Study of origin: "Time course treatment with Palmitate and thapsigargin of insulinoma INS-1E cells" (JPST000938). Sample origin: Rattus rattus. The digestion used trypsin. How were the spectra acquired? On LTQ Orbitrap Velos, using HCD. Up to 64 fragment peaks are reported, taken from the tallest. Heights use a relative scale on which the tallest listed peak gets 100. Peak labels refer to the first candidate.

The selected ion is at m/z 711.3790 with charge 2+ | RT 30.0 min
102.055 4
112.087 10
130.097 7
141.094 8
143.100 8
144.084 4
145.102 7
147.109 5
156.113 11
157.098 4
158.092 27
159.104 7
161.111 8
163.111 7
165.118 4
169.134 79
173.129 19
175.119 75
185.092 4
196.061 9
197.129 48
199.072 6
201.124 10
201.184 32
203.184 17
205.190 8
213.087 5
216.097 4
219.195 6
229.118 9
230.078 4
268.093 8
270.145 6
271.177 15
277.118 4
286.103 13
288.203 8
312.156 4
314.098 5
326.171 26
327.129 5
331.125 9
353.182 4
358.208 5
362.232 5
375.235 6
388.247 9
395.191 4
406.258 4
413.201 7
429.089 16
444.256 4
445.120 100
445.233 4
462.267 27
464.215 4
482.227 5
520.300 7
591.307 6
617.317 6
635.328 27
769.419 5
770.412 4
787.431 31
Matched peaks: {"immonium E": 102.055, "immonium R-17": 112.087, "y1-17": 158.092, "y1": 175.119, "y2-17": 271.177, "y2": 288.203, "DPV internal": 312.156, "PVE internal": 326.171, "NDP internal": 327.129, "y3-17": 358.208, "y3": 375.235, "b1": 406.258, "PVES internal": 413.201, "y4-18": 444.256, "y4": 462.267, "b2": 520.300, "y5": 591.307, "b3-18": 617.317, "b3": 635.328, "y7-18": 769.419, "y7-18 M+1": 770.412, "y7": 787.431}
Hits:
1. [iTRAQ8plex]-TNDPVESSLR, 0.99
Modified residues: an iTRAQ 8-plex tag on the N-terminus
Theoretical neutral mass: 1420.7465 Da
Matched intensity: 37%